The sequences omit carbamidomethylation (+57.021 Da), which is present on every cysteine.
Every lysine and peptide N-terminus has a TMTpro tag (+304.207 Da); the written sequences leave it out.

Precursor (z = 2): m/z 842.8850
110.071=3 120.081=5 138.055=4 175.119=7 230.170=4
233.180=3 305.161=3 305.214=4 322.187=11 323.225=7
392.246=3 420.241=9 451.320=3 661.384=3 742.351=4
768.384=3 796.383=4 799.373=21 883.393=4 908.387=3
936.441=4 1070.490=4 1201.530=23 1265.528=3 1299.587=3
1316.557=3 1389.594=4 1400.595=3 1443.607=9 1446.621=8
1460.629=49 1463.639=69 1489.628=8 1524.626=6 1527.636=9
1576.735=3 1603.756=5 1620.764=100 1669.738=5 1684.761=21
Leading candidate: DMSGTM[Oxidation]GFSEFR
Confidence in the match: 0.85
Modifications: oxidation on M6; Backbone bonds with an ion: 5 of 11; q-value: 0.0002; Source protein: Sorcin (Sri, A0ABK0LNI2); Species: Rattus norvegicus; Measured neutral mass: 1683.755 Da; Order not shown by the fragments: M2-T5, G7-E10
Fragment assignments:
- 120.08: imm F
- 175.12: y1
- 305.16: y2-NH3
- 305.21: intact tag
- 322.19: y2
- 392.25: a1
- 420.24: b1
- 742.35: y6
- 768.38: a5
- 796.38: b5
- 936.44: b7-CH4SO
- 1070.49: y10-CH4SO
- 1201.53: y11-CH4SO
- 1265.53: y11
- 1299.59: b10-CH4SO
- 1684.76: precursor

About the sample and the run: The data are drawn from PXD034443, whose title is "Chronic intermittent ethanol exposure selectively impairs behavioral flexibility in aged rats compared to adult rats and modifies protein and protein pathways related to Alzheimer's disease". Species sampled: Rattus norvegicus. Sample details: material: hippocampus; time: aged (70 weeks old at start); tmt mix: ethanol gavage and water gavage rats; fraction: 23. Enzyme used for proteolysis: trypsin. The spectra were recorded on Q Exactive HF.